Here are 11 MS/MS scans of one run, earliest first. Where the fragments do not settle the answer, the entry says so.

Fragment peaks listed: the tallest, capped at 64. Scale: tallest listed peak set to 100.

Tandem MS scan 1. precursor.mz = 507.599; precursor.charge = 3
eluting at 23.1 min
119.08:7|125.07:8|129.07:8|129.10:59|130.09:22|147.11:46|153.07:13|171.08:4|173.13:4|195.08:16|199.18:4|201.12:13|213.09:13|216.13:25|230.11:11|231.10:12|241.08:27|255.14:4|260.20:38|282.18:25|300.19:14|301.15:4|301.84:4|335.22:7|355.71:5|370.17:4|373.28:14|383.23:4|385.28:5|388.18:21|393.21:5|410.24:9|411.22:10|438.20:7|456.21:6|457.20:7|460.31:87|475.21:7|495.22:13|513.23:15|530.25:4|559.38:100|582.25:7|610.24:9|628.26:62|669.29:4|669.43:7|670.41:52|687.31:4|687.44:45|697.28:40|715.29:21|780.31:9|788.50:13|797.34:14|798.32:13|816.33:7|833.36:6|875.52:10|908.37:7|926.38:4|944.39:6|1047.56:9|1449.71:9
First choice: EESKGN(deam)STQVSLIK (0.98)
Mods: deamidation on N6; Chemical formula: C63H109N17O26; Calculated monoisotopic mass: 1519.7730 Da; Backbone bonds with an ion: 9 of 13; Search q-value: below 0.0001; Source protein: 14-3-3 domain-containing protein (SMACR_00625, A0A8S8ZRF9)
Annotated peaks:
129.10,y1-H2O
130.09,y1-NH3
147.11,y1
173.13,internal SL-CO
201.12,internal SL
216.13,internal SK
230.11,internal TQ
231.10,a2
241.08,b2-H2O
260.20,y2
282.18,internal VSL-H2O
300.19,internal VSL
301.15,internal KGN(deam)
335.22,y6-H2O(2+)
373.28,y3
388.18,internal SKGN(deam)
456.21,b4-H2O
460.31,y4
513.23,b5-H2O
559.38,y5
628.26,b6-H2O
669.43,y6-H2O
670.41,y6-NH3
687.44,y6
715.29,b7-H2O
788.50,y7
816.33,b8-H2O
875.52,y8
944.39,b9-H2O
1047.56,y10

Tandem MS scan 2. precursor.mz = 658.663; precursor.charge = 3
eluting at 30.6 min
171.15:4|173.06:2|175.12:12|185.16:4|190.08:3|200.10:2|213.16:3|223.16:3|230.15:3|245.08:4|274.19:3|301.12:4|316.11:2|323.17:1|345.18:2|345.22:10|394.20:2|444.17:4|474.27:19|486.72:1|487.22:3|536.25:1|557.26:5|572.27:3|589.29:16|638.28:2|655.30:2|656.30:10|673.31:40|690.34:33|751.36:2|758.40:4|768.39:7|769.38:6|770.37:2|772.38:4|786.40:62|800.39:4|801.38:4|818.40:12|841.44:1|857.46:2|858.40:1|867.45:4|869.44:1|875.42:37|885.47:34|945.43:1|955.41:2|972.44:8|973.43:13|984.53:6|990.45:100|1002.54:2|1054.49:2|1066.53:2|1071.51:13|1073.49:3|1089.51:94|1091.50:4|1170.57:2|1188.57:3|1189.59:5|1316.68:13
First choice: TKDEAQLVVN(deam)GQTDEAVR (0.99)
Mods: deamidation on N10; Chemical formula: C81H136N24O33; Calculated monoisotopic mass: 1972.9702 Da; Backbone bonds with an ion: 14 of 17; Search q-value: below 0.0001; Source protein: Fe2OG dioxygenase domain-containing protein (SMACR_07642, A0A8S9A0T8)
Annotated peaks:
173.06,internal N(deam)G
175.12,y1
185.16,internal LV-CO
200.10,internal AQ
213.16,internal LV
230.15,b2
245.08,internal DE
274.19,y2
301.12,internal N(deam)GQ
316.11,internal DEA
345.18,b3
345.22,y3
444.17,internal DEAQ
474.27,y4
486.72,y9-H2O(2+)
536.25,y10-H2O(2+)
572.27,y5-NH3
589.29,y5
655.30,b6-H2O
673.31,b6
690.34,y6
758.40,a7
768.39,b7-H2O
786.40,b7
800.39,y7-H2O
801.38,y7-NH3
818.40,y7
867.45,b8-H2O
875.42,y8
885.47,b8
972.44,y9-H2O
984.53,b9
990.45,y9
1071.51,y10-H2O
1089.51,y10
1170.57,y11-H2O
1188.57,y11

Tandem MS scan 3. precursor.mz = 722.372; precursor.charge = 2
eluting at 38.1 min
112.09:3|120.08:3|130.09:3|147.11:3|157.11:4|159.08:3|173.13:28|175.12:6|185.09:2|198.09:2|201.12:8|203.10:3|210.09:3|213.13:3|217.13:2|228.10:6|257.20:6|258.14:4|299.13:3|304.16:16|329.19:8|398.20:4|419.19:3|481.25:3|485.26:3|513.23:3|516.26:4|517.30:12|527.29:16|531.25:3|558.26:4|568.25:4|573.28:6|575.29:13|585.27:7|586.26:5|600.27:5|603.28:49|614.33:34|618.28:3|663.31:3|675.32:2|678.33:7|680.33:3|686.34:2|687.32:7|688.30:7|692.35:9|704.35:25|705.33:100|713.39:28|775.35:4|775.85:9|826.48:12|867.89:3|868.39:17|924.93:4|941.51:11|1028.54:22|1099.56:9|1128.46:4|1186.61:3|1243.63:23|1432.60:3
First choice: SIGSASDIVSPTPGR (0.90)
Mods: none; Chemical formula: C60H102N18O23; Calculated monoisotopic mass: 1442.7365 Da; Backbone bonds with an ion: 11 of 14; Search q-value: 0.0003; Source protein: Cytoplasmic dynein 1 intermediate chain 2 (SMACR_04637, A0A8S9A4H4); Termini: one end was not made by the enzyme
Annotated peaks:
112.09,Imm-R-NH3
157.11,y1-H2O
173.13,a2
175.12,y1
201.12,b2
258.14,b3
329.19,y3
398.20,b5-H2O
527.29,y5
600.27,b7-H2O
614.33,y6
618.28,b7
713.39,y7
826.48,y8
941.51,y9
1028.54,y10
1099.56,y11
1186.61,y12
1243.63,y13

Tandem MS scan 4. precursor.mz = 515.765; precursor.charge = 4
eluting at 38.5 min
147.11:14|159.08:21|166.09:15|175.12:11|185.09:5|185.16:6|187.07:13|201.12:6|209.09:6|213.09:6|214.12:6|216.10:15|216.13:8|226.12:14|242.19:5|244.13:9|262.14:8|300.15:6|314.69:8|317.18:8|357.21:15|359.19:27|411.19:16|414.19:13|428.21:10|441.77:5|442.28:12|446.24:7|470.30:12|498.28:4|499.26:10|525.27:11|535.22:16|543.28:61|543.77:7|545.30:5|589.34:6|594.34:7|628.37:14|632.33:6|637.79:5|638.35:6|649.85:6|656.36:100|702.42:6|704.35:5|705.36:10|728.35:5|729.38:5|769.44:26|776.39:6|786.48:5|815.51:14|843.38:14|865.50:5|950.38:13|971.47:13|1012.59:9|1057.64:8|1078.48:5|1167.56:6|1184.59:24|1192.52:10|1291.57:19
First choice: DALKDIIVNKDNSVC(cam)P(ox)DK (0.65)
Annotated peaks:
147.11,y1
159.08,a2
187.07,b2
214.12,internal VN
242.19,internal LK
244.13,y2-H2O
262.14,y2
300.15,b3
357.21,internal LKD
470.30,internal LKDI
525.27,b5-H2O
535.22,y4
543.28,b5
628.37,a6
637.79,y11-NH3(2+)
638.35,b6-H2O
656.36,b6
705.36,b13-NH3(2+)
769.44,b7
950.38,y8
1078.48,y9
1192.52,y10
1291.57,y11

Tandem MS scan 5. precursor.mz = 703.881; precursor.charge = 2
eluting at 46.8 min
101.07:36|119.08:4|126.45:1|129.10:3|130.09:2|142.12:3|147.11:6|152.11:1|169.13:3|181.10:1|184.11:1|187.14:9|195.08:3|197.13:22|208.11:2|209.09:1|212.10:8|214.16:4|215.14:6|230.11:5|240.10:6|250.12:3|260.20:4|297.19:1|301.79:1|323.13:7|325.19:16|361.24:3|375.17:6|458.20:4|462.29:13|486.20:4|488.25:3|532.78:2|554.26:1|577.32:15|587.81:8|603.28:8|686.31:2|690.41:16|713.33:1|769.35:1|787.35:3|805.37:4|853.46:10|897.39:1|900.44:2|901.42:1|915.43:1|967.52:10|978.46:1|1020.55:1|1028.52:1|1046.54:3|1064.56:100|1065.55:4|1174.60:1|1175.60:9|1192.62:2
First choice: LTQPNYLDTTLK (0.99)
Mods: none; Chemical formula: C63H103N15O21; Calculated monoisotopic mass: 1405.7453 Da; Backbone bonds with an ion: 10 of 11; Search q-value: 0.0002; Source protein: Ubiquitin-activating enzyme E1 1 (SMACR_01774, A0A8S9A3E3); Termini: one end was not made by the enzyme
Annotated peaks:
129.10,y1-H2O
130.09,y1-NH3
147.11,y1
184.11,internal PN-CO
187.14,a2
197.13,b2-H2O
212.10,internal PN
215.14,b2
230.11,internal TQ
260.20,y2
325.19,b3-H2O
361.24,y3
375.17,internal PNY
462.29,y4
488.25,internal PNYL
532.78,y9(2+)
577.32,y5
587.81,y10-H2O(2+)
603.28,internal PNYLD
690.41,y6
853.46,y7
967.52,y8
1046.54,y9-H2O
1064.56,y9
1174.60,y10-H2O
1175.60,y10-NH3
1192.62,y10

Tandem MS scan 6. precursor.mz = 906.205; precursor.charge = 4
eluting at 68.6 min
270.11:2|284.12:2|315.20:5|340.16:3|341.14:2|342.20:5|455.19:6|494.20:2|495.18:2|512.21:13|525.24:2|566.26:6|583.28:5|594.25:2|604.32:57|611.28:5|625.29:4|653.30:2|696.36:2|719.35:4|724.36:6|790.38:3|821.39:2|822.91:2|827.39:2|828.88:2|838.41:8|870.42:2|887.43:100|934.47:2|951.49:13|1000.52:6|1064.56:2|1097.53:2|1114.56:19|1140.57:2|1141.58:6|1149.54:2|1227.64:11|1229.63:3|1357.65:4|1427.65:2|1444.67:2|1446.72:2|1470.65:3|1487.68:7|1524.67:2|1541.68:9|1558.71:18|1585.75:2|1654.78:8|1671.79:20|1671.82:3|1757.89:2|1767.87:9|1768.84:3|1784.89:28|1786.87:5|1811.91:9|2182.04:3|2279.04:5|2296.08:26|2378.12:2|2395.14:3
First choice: NPQNAQQQQQHNAAILPN(deam)GANGVINIPADPNAFR (0.45); NPQNAQQQQQHNAAILPNGAN(deam)GVINIPADPNAFR (0.40)
Same sequence; the site is what is uncertain.
Source protein: Uncharacterized protein (SMACR_06714, A0A8S8ZWE7)
Annotated peaks, taking the likeliest candidate:
270.11,internal PN(deam)G
284.12,internal PAD
340.16,b3
341.14,internal PN(deam)GA
455.19,internal PN(deam)GAN
512.21,internal PN(deam)GANG
525.24,b5
566.26,internal PADPNA
604.32,y5
653.30,b6
719.35,y6
790.38,y7
887.43,y8
1000.52,y9
1097.53,y10-NH3
1114.56,y10
1227.64,y11
1470.65,b13-NH3
1487.68,b13
1541.68,b14-NH3
1558.71,b14
1654.78,b15-NH3
1671.79,b15
1784.89,b16
2279.04,b22-NH3
2296.08,b22
2378.12,b23-NH3
2395.14,b23

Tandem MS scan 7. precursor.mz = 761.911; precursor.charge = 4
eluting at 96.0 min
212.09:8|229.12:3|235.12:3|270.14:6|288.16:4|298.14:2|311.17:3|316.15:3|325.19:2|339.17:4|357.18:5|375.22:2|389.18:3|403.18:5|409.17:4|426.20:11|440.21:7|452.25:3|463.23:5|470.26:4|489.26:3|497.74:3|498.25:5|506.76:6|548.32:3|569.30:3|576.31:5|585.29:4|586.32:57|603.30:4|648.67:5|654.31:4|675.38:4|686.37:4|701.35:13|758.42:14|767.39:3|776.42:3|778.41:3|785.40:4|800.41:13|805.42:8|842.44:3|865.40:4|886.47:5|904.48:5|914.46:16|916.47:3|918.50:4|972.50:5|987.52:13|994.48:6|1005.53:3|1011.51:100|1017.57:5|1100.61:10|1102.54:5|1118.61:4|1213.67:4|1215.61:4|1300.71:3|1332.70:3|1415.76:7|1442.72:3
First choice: SLSSLDSLITQPHLDIVTLPNVDPNLDK (0.90)
Mods: none; Chemical formula: C134H222N34O46; Calculated monoisotopic mass: 3043.6077 Da; Backbone bonds with an ion: 9 of 27; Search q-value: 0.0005; Source protein: Multicopper oxidase (SMACR_03042, A0A8S8ZTW7); Termini: one end was not made by the enzyme
Annotated peaks:
229.12,internal LD
235.12,internal PH
270.14,b3-H2O
288.16,b3
298.14,internal SLD-H2O
311.17,internal PNV
316.15,internal SLD
325.19,internal LPN
357.18,b4-H2O
375.22,y3
403.18,internal SSLD
426.20,internal PNVD
440.21,internal DPNL
463.23,internal PHLD
470.26,b5-H2O
489.26,y4
497.74,y9-NH3(2+)
569.30,y5-NH3
576.31,internal PHLDI
585.29,b6-H2O
586.32,y5
603.30,b6
675.38,internal PHLDIV
701.35,y6
785.40,b8-H2O
800.41,y7
914.46,y8
994.48,y9-NH3
1005.53,y18-H2O(2+)
1011.51,y9

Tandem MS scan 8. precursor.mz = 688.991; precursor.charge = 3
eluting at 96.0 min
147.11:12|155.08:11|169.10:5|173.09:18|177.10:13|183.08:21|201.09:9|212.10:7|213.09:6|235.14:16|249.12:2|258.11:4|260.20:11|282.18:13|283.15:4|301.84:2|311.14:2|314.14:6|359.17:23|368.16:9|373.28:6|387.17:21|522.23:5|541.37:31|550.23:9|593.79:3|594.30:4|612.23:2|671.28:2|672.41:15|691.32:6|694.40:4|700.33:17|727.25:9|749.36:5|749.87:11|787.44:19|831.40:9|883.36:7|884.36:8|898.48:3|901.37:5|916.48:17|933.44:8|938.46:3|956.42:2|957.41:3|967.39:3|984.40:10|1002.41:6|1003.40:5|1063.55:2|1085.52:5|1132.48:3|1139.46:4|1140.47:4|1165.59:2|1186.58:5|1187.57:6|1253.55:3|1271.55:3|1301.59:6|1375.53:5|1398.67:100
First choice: EAGFYVPDTFEDMPALLK with a sodium ion in place of a proton (+21.982 Da); the site is not settled (0.90)
Source protein: ATP citrate synthase (acl1, A0A8S8ZNB4)
Annotated peaks:
147.11,y1
169.10,internal PA
173.09,a2
183.08,b2-H2O
201.09,b2
249.12,internal TF
258.11,b3
260.20,y2
282.18,internal PAL
283.15,internal FY-CO
311.14,internal FY
368.16,internal GFY
373.28,y3
387.17,b4-H2O
541.37,y5
550.23,b5-H2O
612.23,internal PD(na)TFE
672.41,y6
691.32,y12-NH3(2+)
727.25,internal PD(na)TFED
749.36,y13(2+)
787.44,y7
883.36,b8-H2O
898.48,y8-H2O
901.37,b8
916.48,y8
984.40,b9-H2O
1002.41,b9
1063.55,y9
1301.59,y11
1375.53,b12-H2O
1398.67,y12

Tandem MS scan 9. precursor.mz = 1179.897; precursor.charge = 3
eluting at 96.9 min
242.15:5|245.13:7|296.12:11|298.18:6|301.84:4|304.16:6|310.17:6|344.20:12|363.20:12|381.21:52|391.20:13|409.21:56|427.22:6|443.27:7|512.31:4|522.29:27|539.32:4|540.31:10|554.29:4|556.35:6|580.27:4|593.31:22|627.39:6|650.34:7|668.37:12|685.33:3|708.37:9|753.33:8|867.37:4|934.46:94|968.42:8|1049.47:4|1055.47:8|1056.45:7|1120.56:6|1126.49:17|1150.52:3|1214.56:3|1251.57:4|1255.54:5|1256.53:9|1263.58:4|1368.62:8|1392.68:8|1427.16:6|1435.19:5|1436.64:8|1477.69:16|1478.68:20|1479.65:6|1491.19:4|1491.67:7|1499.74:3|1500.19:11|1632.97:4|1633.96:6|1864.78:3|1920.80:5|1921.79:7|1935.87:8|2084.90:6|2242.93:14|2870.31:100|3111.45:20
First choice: EPSILQPFVVLASAYGSGNEPETTDPEKFEER picked at isotope +1 (0.60); EPSILQPFVVLASAYGSGN(deam)EPETTDPEKFEER (0.05)
Deamidation and a 13C precursor both add about 1 Da.
Annotated peaks, taking the likeliest candidate:
296.12,b3-H2O
298.18,internal PSI
304.16,y2
344.20,internal PFV
409.21,b4-H2O
427.22,b4
443.27,internal PFVV
512.31,a5
522.29,b5-H2O
540.31,b5
556.35,internal PFVVL
580.27,y4
627.39,internal PFVVLA
650.34,b6-H2O
668.37,b6
708.37,y5
934.46,y7
1049.47,y8
1150.52,y9
1251.57,y10
1263.58,y23(2+)
1435.19,y26(2+)
1477.69,y12
1478.68,y12 isotope
1864.78,y16
2084.90,y18
2242.93,y20

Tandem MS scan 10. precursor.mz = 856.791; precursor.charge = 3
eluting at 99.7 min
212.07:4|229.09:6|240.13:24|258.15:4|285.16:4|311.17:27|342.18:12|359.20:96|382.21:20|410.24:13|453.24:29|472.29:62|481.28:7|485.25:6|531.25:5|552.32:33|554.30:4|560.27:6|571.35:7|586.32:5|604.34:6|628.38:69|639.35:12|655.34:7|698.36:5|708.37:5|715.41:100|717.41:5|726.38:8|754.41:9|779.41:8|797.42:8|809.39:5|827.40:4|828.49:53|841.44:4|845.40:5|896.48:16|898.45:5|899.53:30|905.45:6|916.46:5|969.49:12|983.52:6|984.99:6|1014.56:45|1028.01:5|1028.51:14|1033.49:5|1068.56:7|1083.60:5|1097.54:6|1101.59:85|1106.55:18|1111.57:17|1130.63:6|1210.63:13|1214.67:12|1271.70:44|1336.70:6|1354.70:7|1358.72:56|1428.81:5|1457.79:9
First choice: AAPAAAVSSAVSGAVSGISDAISGVLPSR (0.99)
Mods: none; Chemical formula: C109H186N32O39; Calculated monoisotopic mass: 2567.3555 Da; Backbone bonds with an ion: 23 of 28; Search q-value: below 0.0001; Source protein: Actin cytoskeleton-regulatory complex protein PAN1 (SMACR_05347, A0A8S8ZSI4); Termini: one end was not made by the enzyme
Annotated peaks:
240.13,b3
258.15,internal AVS
311.17,b4
342.18,y3-NH3
359.20,y3
382.21,b5
410.24,internal PAAAV
453.24,b6
472.29,y4
552.32,b7
571.35,y5
628.38,y6
639.35,b8
708.37,b9-H2O
715.41,y7
726.38,b9
779.41,b10-H2O
797.42,b10
828.49,y8
896.48,b11
899.53,y9
983.52,b12
1014.56,y10
1083.60,y11-H2O
1101.59,y11
1111.57,b14
1210.63,b15
1214.67,y12
1271.70,y13
1336.70,b17-H2O
1354.70,b17
1358.72,y14
1457.79,y15

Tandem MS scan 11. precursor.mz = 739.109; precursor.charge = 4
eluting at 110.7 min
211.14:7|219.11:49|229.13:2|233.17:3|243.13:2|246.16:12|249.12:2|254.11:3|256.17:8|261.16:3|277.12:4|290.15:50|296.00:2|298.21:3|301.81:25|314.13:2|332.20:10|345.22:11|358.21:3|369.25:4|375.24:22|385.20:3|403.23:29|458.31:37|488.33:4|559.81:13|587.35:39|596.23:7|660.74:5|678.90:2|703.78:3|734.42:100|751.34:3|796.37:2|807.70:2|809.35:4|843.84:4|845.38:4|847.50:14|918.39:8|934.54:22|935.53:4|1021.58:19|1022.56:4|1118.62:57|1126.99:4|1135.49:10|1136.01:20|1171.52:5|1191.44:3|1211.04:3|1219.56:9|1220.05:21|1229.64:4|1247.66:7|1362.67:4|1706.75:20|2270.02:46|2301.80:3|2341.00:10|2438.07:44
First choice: FAAILPAPTDELAQDDEPSSIFELVAR with a calcium ion in place of two protons (+37.947 Da) (unlocalised) (0.90)
Source protein: Fatty acid synthase subunit beta (SMACR_00840, A0A8S8ZKQ6)
Annotated peaks:
219.11,b2
229.13,y2-NH3
233.17,internal IF-CO
243.13,internal EL
246.16,y2
249.12,internal FE-CO
256.17,internal AAI
261.16,internal IF
277.12,internal FE
290.15,b3
298.21,internal AIL
314.13,internal EPS
345.22,y3
369.25,internal AAIL
375.24,a4
403.23,b4
458.31,y4
559.81,y10(2+)
587.35,y5
734.42,y6
847.50,y7
934.54,y8
1021.58,y9
1118.62,y10
1126.99,y20-NH3(2+)
1135.49,y20(2+)
1211.04,y22-NH3(2+)
1219.56,y22(2+)
1220.05,y22(2+) isotope
1229.64,y11-H2O
1247.66,y11
1362.67,y12
1706.75,b16
2270.02,y20
2438.07,y22

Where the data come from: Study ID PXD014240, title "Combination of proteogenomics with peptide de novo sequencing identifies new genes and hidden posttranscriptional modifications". Sample origin: Sordaria macrospora. Conditions of this sample: strain: R19027 (wild type); genotype: wild type; genome: PRJNA391581; material: mycelium; time: 7 days; medium: BMM liquid medium; method: trypsin digestion, pH 8. The peptides result from digestion with trypsin.